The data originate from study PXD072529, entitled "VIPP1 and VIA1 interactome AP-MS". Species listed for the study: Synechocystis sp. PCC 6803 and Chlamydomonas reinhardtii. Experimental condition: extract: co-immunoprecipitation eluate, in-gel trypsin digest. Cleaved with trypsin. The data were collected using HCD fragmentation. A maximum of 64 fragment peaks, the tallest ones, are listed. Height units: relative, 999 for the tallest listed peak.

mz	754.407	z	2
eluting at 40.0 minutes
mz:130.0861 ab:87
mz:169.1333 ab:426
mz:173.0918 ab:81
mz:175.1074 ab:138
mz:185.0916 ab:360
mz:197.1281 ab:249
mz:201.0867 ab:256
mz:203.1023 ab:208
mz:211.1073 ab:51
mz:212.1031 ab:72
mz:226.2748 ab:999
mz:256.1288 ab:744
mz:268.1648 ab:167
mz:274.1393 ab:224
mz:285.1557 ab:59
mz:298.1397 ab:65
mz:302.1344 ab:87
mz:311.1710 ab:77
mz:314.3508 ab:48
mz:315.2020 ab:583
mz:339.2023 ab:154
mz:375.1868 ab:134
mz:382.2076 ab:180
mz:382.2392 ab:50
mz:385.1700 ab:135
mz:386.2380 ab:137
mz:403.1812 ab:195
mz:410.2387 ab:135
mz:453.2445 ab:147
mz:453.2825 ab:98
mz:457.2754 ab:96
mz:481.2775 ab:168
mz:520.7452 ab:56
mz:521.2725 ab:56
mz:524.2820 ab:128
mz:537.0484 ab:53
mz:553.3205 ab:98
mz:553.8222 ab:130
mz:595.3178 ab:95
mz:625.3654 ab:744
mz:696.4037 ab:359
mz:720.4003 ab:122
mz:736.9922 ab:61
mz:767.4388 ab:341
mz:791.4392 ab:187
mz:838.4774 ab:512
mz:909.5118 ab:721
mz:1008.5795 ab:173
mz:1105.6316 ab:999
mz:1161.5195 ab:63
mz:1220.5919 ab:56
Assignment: TTAEPVAAAAPAAAPAK
Confidence in the match: very high, 99%
PTMs: none
Calculated monoisotopic mass: 1506.8042 Da
Share of listed intensity explained: 78%
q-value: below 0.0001
Source protein: Rubisco LSMT substrate-binding domain-containing protein (CHLRE_09g388500v5, A0A2K3DDP1)
Residues: 366-382
Protein's organism: Chlamydomonas reinhardtii
Precursor neutral mass: 1506.799 Da
Assigned peaks:
mz:130.0861 ab:87 "y1-NH3"
mz:169.1333 ab:426 "int PV-CO"
mz:173.0918 ab:81 "int TA"
mz:175.1074 ab:138 "a2"
mz:185.0916 ab:360 "b2-H2O"
mz:197.1281 ab:249 "int PV"
mz:201.0867 ab:256 "int AE"
mz:203.1023 ab:208 "b2"
mz:211.1073 ab:51 "none"
mz:212.1031 ab:72 "none"
mz:226.2748 ab:999 "none"
mz:256.1288 ab:744 "b3-H2O"
mz:268.1648 ab:167 "int PVA"
mz:274.1393 ab:224 "b3"
mz:285.1557 ab:59 "int AAAA"
mz:298.1397 ab:65 "int AEP"
mz:302.1344 ab:87 "int TAE"
mz:311.1710 ab:77 "int AAAP"
mz:314.3508 ab:48 "none"
mz:315.2020 ab:583 "y3"
mz:339.2023 ab:154 "int PVAA"
mz:375.1868 ab:134 "a4"
mz:382.2076 ab:180 "none"
mz:382.2392 ab:50 "none"
mz:385.1700 ab:135 "b4-H2O"
mz:386.2380 ab:137 "y4"
mz:403.1812 ab:195 "b4"
mz:410.2387 ab:135 "int PVAAA"
mz:453.2445 ab:147 "none"
mz:453.2825 ab:98 "none"
mz:457.2754 ab:96 "y5"
mz:481.2775 ab:168 "int PVAAAA"
mz:520.7452 ab:56 "none"
mz:521.2725 ab:56 "none"
mz:524.2820 ab:128 "none"
mz:537.0484 ab:53 "none"
mz:553.3205 ab:98 "y13++"
mz:553.8222 ab:130 "y13++ isotope"
mz:595.3178 ab:95 "none"
mz:625.3654 ab:744 "y7"
mz:696.4037 ab:359 "y8"
mz:720.4003 ab:122 "none"
mz:736.9922 ab:61 "none"
mz:767.4388 ab:341 "y9"
mz:791.4392 ab:187 "none"
mz:838.4774 ab:512 "y10"
mz:909.5118 ab:721 "y11"
mz:1008.5795 ab:173 "y12"
mz:1105.6316 ab:999 "y13"
mz:1161.5195 ab:63 "none"
mz:1220.5919 ab:56 "none"